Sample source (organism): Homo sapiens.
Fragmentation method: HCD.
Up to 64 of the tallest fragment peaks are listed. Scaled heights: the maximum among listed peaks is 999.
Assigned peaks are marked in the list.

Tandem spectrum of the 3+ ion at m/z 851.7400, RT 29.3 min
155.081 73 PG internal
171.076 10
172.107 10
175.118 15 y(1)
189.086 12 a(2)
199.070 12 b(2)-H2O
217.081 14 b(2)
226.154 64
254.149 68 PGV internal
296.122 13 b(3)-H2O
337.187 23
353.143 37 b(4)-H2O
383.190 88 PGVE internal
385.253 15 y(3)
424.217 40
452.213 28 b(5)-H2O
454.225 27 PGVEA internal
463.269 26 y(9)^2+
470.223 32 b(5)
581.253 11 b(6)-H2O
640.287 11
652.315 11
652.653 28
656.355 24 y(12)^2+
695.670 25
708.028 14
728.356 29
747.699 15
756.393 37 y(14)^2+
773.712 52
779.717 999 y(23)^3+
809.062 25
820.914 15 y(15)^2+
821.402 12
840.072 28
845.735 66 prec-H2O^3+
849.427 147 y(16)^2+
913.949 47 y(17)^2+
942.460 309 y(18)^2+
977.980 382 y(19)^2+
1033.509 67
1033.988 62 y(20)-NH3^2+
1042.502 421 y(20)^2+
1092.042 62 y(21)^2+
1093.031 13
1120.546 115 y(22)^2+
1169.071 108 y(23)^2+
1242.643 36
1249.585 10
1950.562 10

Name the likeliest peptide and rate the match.
ESPGVEAGEGEAEKEEAGAQGRPLR (99%)